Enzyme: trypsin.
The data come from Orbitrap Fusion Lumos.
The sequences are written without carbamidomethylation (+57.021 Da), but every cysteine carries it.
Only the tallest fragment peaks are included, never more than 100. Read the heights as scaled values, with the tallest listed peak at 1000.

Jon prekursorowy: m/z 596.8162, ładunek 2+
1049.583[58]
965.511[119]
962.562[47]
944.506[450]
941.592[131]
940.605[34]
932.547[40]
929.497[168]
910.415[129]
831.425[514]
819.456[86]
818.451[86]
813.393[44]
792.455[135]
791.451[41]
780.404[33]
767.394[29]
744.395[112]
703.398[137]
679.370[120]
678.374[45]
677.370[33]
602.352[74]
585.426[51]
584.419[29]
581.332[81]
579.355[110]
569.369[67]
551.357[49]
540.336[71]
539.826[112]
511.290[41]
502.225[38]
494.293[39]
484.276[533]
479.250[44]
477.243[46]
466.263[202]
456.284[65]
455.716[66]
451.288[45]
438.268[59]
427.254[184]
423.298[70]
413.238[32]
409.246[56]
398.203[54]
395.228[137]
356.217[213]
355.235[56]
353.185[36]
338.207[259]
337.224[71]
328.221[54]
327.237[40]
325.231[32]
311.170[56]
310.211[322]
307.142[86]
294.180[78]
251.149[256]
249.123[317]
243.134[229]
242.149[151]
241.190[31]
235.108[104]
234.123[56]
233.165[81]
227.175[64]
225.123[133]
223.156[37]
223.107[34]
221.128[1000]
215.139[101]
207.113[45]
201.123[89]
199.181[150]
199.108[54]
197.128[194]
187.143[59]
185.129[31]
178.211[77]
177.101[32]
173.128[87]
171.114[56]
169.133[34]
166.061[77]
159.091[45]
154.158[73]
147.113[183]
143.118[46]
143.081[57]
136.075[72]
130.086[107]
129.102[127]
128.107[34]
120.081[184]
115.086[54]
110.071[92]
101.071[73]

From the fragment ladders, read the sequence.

The neutral mass of the precursor (m/z 596.8162, 2+) is 1191.618 Da.

y series from the C-terminal end, starting value H2O + H+ (19.018):
y1 147.113: +128.095 = K
y2 294.180: +147.067 = F
y3 395.228: +101.048 = T
y4 494.293: +99.065 = V
y5 581.332: +87.039 = S
y6 744.395: +163.063 = Y
y7 831.425: +87.030 = S
y8 944.506: +113.081 = L/I
Mass difference, last y ion to MH+: 248.12 = a mass that would fit F + T

What the steps support is (248.12 Da)LSYSVTFK; they leave the rest open. Any L could be I.

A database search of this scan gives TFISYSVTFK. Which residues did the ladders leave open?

TF accounts for the 248.12 gap (calc. 248.116).
Peptide mass: 1191.618 Da (calculated).

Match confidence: very high, 99%
Annotated peaks:
a2: 221.13
y7: 831.43
y8: 944.51
b2: 249.12
imm F: 120.08
y1: 147.11
y3: 395.23
y1-18: 129.10
y6: 744.40
y1-17: 130.09
y5: 581.33
y2: 294.18
imm Y: 136.08
y4: 494.29